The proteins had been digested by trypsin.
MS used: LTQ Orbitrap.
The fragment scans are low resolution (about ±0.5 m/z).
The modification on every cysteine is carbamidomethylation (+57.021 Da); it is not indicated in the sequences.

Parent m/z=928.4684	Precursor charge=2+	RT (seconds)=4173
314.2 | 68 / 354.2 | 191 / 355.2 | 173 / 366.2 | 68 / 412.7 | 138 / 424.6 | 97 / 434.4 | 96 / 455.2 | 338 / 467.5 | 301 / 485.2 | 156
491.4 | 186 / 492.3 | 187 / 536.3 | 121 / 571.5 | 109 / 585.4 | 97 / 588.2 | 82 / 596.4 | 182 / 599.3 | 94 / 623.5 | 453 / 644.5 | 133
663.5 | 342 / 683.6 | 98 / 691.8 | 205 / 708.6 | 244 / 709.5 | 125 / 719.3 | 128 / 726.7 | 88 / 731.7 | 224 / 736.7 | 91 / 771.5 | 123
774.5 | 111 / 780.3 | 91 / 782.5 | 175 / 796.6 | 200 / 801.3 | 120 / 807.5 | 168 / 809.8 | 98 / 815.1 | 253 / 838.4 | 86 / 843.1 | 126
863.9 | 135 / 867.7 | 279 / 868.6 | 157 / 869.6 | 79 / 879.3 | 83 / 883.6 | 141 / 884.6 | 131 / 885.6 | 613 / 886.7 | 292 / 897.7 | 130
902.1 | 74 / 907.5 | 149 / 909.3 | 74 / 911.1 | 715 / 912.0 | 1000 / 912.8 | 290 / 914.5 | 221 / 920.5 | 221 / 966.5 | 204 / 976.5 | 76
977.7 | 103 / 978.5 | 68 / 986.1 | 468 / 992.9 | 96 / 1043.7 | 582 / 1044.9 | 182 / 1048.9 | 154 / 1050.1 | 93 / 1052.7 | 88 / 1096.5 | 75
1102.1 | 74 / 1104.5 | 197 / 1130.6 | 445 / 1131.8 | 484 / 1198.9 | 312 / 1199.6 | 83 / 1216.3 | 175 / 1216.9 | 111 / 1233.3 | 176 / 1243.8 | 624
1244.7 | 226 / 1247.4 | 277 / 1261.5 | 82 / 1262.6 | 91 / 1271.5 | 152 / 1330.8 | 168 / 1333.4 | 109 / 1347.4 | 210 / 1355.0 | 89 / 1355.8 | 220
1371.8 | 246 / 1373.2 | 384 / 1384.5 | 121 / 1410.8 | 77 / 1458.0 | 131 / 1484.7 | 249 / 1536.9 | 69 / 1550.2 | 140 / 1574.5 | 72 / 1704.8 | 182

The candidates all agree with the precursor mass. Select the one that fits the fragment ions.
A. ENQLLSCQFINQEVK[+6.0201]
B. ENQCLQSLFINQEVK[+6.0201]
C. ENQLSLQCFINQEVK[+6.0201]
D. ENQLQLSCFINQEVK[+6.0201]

ENQLQLSCFINQEVK[+6.0201], labeled D. Matching b and y ions: 9 for A, 7 for B, 10 for C and 13 for D.

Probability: 99%
Interpreted peaks:
y(5)+ 623.5
y(6)+ 736.7
y(7)+ 883.6
y(8)+ 1043.7
y(9)+ 1130.6
y(10)+ 1243.8
y(11)+ 1371.8
y(12)+ 1484.7
b(4)+ 485.2
b(6)+ 726.7
y(4)-H2O+ 491.4
y(4)-NH3+ 492.3
b(3)-H2O+ 354.2
b(4)-H2O+ 467.5
b(5)-NH3+ 596.4
b(11)-NH3+ 1330.8
a(5)+ 585.4
y(8)+ isotope 1044.9
y(10)+ isotope 1244.7